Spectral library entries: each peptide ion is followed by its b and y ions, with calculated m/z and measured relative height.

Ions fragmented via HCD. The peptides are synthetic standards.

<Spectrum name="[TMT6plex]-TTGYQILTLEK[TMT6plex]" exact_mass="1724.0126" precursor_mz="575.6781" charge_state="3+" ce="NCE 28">
<mz_array>719.45 505.32 832.53 618.40 376.28 652.35 893.49 945.62</mz_array>
<intensity_array>100 86 71 50 29 7 7 7</intensity_array>
<assignment>"y4" "y2" "y5" "y3" "y1" "b4" "b6" "y6"</assignment>
</Spectrum>

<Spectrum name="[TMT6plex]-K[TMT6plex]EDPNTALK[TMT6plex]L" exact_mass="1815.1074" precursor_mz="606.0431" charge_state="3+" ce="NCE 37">
<mz_array>416.25 985.62 831.50 489.36 602.44 607.84 521.80 572.32 358.74 673.48 664.38 774.53 294.22 464.78</mz_array>
<intensity_array>100 15 9 6 5 5 4 4 3 3 2 2 1 1</intensity_array>
<assignment>"b3 2+" "y7" "b3" "y2" "y3" "b7 2+" "b5 2+" "b6 2+" "b2 2+" "y4" "b8 2+" "y5" "b1 2+" "b4 2+"</assignment>
</Spectrum>

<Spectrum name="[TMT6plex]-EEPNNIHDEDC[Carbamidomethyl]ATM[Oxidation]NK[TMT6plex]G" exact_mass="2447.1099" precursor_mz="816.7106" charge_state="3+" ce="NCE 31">
<mz_array>813.39 926.48 711.82 589.79 532.27 488.26 654.31 791.84 761.83 827.35 547.34 699.35 1385.59 433.30 694.38 866.46 1026.49 359.21 877.88 1141.52 1270.56 1522.65 818.37 951.40 980.94 1063.54 1008.42</mz_array>
<intensity_array>100 100 85 79 51 44 44 44 36 36 31 23 21 18 18 18 18 13 13 13 10 8 5 5 5 5 3</intensity_array>
<assignment>"b5" "b6" "b10 2+" "b8 2+" "b7 2+" "b2" "b9 2+" "b11 2+" "y11 2+" "b12 2+" "y3" "b4" "y10" "y2" "y4" "y6" "y7" "b1" "b13 2+" "y8" "y9" "y11" "y12 2+" "b14 2+" "y15 2+" "b7" "b15 2+"</assignment>
</Spectrum>

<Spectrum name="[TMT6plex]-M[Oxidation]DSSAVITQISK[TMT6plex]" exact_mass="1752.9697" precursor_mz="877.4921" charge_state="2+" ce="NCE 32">
<mz_array>463.31 805.50 918.58 376.28 576.39 704.45 1262.75 492.23 1017.65 737.33 949.49 1088.69 377.21 1175.72 1377.78 666.30 1178.59 579.26 1050.53 1291.68</mz_array>
<intensity_array>100 84 62 61 48 39 37 35 27 24 23 21 18 17 17 10 10 9 9 8</intensity_array>
<assignment>"y2" "y5" "y6" "y1" "y3" "y4" "y10" "b2" "y7" "b5" "b7" "y8" "b1" "y9" "y11" "b4" "b9" "b3" "b8" "b10"</assignment>
</Spectrum>

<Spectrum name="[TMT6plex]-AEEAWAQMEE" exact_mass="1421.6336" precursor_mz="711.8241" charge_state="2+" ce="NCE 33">
<mz_array>630.33 816.41 1015.50 887.45 559.29 277.10 408.14 430.25 1146.55 148.06 301.21 536.20</mz_array>
<intensity_array>100 84 72 69 28 13 12 9 9 8 4 2</intensity_array>
<assignment>"b4" "b5" "b7" "b6" "b3" "y2" "y3" "b2" "b8" "y1" "b1" "y4"</assignment>
</Spectrum>

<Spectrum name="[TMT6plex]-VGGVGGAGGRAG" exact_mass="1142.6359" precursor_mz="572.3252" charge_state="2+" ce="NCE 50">
<mz_array>656.39 443.28 329.24 815.41 599.37 386.26 542.35 602.30 417.22 758.39 545.28 784.45 147.08 360.20 727.43 303.18 488.26 841.47 701.37 499.29</mz_array>
<intensity_array>100 89 43 39 38 36 24 20 18 18 17 16 13 13 13 12 12 10 8 6</intensity_array>
<assignment>"b6" "b3" "b1" "y11" "b5" "b2" "b4" "y8" "y5" "y10" "y7" "b8" "y2" "y4" "b7" "y3" "y6" "b9" "y9" "b10 2+"</assignment>
</Spectrum>

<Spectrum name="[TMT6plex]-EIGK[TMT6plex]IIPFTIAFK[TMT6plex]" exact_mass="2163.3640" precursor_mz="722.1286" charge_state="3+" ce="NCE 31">
<mz_array>556.88 1052.63 500.33 594.38 523.34 821.52 678.94 707.47 729.46 376.28 808.51 786.00 1112.74 955.58 359.21 526.82 903.59 443.79 999.66 1165.72 605.40 847.04 895.06 472.30 886.58</mz_array>
<intensity_array>100 49 24 16 12 12 11 11 11 10 9 8 8 5 4 4 4 3 3 3 2 2 2 1 1</intensity_array>
<assignment>"b6 2+" "y7" "b5 2+" "y3" "y2" "b11 2+" "b8 2+" "y4" "b9 2+" "y1" "y5" "b10 2+" "b6" "y6" "b1" "y7 2+" "y12 2+" "b4 2+" "b5" "y8" "b7 2+" "y11 2+" "b12 2+" "b2" "b4"</assignment>
</Spectrum>

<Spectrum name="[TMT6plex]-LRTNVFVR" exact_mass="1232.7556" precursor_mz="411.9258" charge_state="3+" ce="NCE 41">
<mz_array>175.12 421.26 357.73 274.19 343.25 735.41 634.37 520.32 407.26 250.18 813.51 714.45 446.26 480.80</mz_array>
<intensity_array>100 67 55 39 33 27 22 19 15 13 12 10 7 6</intensity_array>
<assignment>"y1" "y3" "b4 2+" "y2" "b1" "y6" "y5" "y4" "b5 2+" "b2 2+" "b5" "b4" "y7 2+" "b6 2+"</assignment>
</Spectrum>

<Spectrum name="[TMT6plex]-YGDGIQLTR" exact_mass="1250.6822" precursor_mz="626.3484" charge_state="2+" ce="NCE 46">
<mz_array>622.30 175.12 565.28 687.41 735.39 393.23 450.26 863.45 276.17 389.25 859.46 517.31 802.44</mz_array>
<intensity_array>100 81 73 54 24 21 12 12 11 8 7 3 3</intensity_array>
<assignment>"b4" "y1" "b3" "y6" "b5" "b1" "b2" "b6" "y2" "y3" "y8" "y4" "y7"</assignment>
</Spectrum>

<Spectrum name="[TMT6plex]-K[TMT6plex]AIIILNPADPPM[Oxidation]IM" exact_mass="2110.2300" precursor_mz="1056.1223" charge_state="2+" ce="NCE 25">
<mz_array>604.28 754.48 1507.96 1224.84 887.40 719.31 507.23 925.05 612.93 1110.80 981.60 1392.93 803.01 997.72 410.18 771.55 884.63 1001.44 587.43 696.97</mz_array>
<intensity_array>100 28 25 13 11 9 7 7 6 6 5 5 4 4 3 3 3 2 1 1</intensity_array>
<assignment>"y5" "b10 2+" "b10" "b7" "y8" "y6" "y4" "b13 2+" "b7 2+" "b6" "b14 2+" "b9" "b11 2+" "b5" "y3" "b3" "b4" "y9" "b1" "b9 2+"</assignment>
</Spectrum>

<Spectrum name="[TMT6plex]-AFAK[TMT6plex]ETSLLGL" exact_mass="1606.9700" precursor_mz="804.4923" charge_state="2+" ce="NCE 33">
<mz_array>710.43 653.89 597.35 738.94 654.39 503.31 301.21 553.83 448.28 1307.78 302.21 519.31 1089.67 1160.71 1193.69 189.12 1106.66 1306.78</mz_array>
<intensity_array>100 84 39 36 34 10 9 9 4 4 3 2 2 2 2 1 1 1</intensity_array>
<assignment>"b9 2+" "b8 2+" "b7 2+" "b10 2+" "y10 2+" "b5 2+" "b1" "b6 2+" "b2" "y10" "y3" "b3" "y8" "y9" "b7" "y2" "b6" "b8"</assignment>
</Spectrum>